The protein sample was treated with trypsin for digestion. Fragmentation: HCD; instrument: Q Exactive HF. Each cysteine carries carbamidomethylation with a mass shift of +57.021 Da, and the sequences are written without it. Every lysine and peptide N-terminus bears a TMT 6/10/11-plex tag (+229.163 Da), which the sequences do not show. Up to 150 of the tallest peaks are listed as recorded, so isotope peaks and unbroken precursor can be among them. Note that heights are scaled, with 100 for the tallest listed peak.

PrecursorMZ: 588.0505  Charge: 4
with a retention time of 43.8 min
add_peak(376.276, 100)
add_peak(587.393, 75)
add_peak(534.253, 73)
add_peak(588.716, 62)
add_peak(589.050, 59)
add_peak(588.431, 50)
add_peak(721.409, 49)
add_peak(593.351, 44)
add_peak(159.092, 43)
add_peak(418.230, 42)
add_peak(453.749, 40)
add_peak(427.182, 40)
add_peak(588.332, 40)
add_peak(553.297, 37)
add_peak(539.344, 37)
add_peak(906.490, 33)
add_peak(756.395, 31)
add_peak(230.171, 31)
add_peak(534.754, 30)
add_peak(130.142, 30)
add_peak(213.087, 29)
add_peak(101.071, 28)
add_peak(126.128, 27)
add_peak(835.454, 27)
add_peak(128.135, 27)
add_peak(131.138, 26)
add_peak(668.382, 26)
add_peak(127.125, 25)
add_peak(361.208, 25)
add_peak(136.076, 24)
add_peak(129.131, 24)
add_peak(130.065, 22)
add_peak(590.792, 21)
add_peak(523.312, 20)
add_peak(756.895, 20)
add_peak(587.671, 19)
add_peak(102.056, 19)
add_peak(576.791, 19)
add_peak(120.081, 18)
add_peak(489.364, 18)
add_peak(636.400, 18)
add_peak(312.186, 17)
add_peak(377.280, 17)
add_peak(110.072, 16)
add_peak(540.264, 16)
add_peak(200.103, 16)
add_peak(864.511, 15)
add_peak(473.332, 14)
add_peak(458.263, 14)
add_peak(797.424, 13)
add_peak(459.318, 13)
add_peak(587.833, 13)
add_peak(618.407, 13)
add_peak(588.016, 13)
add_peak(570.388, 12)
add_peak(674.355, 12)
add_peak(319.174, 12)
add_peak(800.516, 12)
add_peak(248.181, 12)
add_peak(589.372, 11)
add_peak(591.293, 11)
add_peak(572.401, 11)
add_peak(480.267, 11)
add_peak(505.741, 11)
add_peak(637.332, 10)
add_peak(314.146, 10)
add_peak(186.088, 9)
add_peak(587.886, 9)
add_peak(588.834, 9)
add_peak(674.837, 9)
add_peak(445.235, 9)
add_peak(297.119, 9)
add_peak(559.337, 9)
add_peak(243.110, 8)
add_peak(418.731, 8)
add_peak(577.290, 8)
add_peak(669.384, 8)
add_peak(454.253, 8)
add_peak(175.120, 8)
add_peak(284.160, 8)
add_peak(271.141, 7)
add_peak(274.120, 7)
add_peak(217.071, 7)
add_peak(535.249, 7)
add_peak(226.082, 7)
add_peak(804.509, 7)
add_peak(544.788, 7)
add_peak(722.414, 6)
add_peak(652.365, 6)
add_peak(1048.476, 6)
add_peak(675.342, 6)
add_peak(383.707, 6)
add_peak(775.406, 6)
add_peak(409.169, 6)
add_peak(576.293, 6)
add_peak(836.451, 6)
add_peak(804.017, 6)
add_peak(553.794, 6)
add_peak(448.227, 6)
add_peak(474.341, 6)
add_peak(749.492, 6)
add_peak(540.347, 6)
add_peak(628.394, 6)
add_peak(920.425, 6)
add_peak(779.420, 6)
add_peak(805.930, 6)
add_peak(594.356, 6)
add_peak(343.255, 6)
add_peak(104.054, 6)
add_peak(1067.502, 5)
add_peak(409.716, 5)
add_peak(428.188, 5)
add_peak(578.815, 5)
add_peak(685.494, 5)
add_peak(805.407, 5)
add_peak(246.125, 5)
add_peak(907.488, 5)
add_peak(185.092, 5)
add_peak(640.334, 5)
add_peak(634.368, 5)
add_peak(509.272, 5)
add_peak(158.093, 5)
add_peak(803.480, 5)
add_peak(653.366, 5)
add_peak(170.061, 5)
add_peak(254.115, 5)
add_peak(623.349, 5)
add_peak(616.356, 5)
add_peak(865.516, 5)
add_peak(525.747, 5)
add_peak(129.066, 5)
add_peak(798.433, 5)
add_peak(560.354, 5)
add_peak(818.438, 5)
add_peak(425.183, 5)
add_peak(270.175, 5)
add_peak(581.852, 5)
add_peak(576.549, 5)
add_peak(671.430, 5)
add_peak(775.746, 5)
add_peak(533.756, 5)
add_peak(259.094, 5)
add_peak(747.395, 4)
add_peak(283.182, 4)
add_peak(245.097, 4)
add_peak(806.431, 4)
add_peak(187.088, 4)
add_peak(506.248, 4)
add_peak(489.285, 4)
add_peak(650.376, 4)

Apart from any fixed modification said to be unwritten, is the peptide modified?
No, none to report.

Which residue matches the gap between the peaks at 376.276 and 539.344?
The gap is 163.068, which matches tyrosine (Y), residue mass 163.063.

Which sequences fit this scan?
GHDLNEDGLVSWEEYK
Confidence: 0.99

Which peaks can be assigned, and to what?
y1 376.276, y2 539.344, y2++ 270.175, y3 668.382, y4 797.424, b4 652.365, b5++ 383.707, b6++ 448.227, b7++ 505.741, b8 1067.502, b8++ 534.253, b9++ 590.792, b10++ 640.334, y3-H2O 650.376, y4-H2O 779.420, y7-H2O++ 576.293, y7-NH3++ 576.791, b8-NH3++ 525.747, b11-H2O++ 674.837, imm(E) 102.056, imm(H) 110.072, imm(Y) 136.076, imm(W) 159.092, whole tag 230.171, tag reporter 126.128, tag reporter 127.125, tag reporter 128.135, tag reporter 129.131, tag reporter 130.142, tag reporter 131.138, y1 M+1 377.280, b7++ M+1 506.248, b8++ M+1 534.754, y2 M+1 540.347, y7-NH3++ M+1 577.290, b9++ M+1 591.293, b4 M+1 653.366, y3 M+1 669.384, b11-H2O++ M+1 675.342, y4 M+1 798.433

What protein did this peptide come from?
Calumenin (Calu, G3V6S3), residues 115 to 130.

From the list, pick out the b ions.
b4, b5, b6, b7, b8, b9 and b10.

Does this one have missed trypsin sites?
Count: 0.

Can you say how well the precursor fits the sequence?
Error +1.6 ppm vs. calculated m/z 588.0495.